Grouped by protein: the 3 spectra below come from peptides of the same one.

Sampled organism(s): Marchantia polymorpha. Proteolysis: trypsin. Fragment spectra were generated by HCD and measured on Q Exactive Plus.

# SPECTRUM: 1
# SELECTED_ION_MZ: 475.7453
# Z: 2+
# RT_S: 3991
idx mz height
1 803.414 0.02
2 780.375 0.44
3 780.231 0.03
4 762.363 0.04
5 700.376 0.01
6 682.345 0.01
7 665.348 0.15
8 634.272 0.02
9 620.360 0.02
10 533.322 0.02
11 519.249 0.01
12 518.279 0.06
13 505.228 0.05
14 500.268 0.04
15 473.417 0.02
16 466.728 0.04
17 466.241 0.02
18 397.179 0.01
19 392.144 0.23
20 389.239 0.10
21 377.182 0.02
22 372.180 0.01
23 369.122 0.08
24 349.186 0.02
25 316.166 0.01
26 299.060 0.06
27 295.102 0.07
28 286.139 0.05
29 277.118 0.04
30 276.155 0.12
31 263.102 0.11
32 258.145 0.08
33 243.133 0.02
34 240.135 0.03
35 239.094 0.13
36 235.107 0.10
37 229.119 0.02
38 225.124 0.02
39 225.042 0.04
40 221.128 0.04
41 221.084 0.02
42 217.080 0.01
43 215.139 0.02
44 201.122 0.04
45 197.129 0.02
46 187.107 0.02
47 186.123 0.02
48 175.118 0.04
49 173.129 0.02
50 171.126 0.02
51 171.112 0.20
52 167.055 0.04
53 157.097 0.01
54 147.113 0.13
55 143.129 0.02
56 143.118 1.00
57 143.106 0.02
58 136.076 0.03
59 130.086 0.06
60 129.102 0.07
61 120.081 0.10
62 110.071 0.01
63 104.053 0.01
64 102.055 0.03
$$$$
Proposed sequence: GLDFEIEK
ID confidence: 0.99
Peak labels: 102.055: immonium E, 120.081: immonium F, 129.102: y(1)-H2O, 130.086: y(1)-NH3, 143.118: a(2), 147.113: y(1), 171.112: b(2), 201.122: int(LD-CO), 215.139: int(EI-CO), 225.124: int(EI-H2O), 229.119: int(LD), 235.107: int(DF-CO), 243.133: int(EI), 258.145: a(3), 263.102: int(DF), 276.155: y(2), 277.118: int(FE), 286.139: b(3), 389.239: y(3), 392.144: int(DFE), 500.268: y(4)-H2O, 505.228: int(LDFE), 518.279: y(4), 665.348: y(5), 762.363: y(6)-H2O, 780.375: y(6)

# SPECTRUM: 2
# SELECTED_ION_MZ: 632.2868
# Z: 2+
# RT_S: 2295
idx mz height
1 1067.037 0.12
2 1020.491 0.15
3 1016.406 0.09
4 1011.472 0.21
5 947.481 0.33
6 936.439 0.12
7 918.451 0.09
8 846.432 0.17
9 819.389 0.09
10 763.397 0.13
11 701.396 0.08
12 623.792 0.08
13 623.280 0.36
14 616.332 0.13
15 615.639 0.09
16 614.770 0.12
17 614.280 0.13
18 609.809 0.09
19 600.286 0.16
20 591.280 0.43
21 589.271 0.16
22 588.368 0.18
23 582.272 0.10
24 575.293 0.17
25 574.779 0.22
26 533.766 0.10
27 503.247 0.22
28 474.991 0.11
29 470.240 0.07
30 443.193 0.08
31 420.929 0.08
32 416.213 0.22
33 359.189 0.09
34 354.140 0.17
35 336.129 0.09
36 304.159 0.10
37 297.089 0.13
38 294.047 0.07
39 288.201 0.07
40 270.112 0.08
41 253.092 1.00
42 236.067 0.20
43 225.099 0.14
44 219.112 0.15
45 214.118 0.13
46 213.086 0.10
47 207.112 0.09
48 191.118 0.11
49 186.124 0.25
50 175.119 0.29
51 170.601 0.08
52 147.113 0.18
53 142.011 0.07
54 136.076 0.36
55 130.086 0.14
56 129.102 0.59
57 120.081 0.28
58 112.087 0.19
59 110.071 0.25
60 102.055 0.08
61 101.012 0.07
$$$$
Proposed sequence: DHTM(+15.99)FLSGPDK
ID confidence: 0.99
Peak labels: 110.071: immonium H, 120.081: immonium F, 129.102: y(1)-H2O, 130.086: y(1)-NH3, 147.113: y(1), 225.099: a(2), 253.092: b(2), 336.129: b(3)-H2O, 354.140: b(3), 359.189: y(3), 416.213: y(4), 503.247: y(5), 574.779: y(10) 2+, 600.286: p-CH4SO 2+, 616.332: y(6), 623.280: p-H2O 2+, 763.397: y(7), 846.432: y(8)-CH4SO, 947.481: y(9)-CH4SO, 1011.472: y(9)

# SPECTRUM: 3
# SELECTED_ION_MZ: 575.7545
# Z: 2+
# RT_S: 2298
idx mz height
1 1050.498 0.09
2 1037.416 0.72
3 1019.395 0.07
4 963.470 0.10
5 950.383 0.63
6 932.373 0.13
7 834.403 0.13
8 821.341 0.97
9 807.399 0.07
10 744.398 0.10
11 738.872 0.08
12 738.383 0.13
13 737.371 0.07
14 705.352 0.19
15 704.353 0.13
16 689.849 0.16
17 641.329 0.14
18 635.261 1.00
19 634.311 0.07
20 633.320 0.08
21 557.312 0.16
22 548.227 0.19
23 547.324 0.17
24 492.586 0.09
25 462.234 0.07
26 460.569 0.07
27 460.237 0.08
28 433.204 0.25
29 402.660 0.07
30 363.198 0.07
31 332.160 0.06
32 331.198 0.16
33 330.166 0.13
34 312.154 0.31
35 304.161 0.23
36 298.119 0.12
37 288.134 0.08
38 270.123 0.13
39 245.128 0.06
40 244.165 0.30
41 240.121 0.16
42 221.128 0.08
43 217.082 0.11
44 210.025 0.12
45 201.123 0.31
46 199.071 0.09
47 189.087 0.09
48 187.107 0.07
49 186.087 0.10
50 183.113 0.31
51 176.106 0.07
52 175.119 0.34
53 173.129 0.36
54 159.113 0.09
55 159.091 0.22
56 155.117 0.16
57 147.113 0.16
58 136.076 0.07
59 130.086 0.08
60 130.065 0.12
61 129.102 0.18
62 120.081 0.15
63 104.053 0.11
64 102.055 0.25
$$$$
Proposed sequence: LSEWSDEER
ID confidence: 0.99
Peak labels: 102.055: immonium E, 159.091: immonium W, 173.129: a(2), 175.119: y(1), 183.113: b(2)-H2O, 189.087: int(SE-CO), 199.071: int(SE-H2O), 201.123: b(2), 217.082: int(SE), 304.161: y(2), 312.154: b(3)-H2O, 330.166: b(3), 402.660: y(6)-NH3 2+, 433.204: y(3), 548.227: y(4), 635.261: y(5), 821.341: y(6), 932.373: y(7)-H2O, 950.383: y(7), 1037.416: y(8)

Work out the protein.
Sulfotransferase (Mp_7g02330, A0AAF6BVC9).

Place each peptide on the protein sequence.
LSEWSDEER (81-89), DHTMFLSGPDK (121-131), GLDFEIEK (294-301).

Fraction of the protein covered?
8%, that is 28 of 339 residues.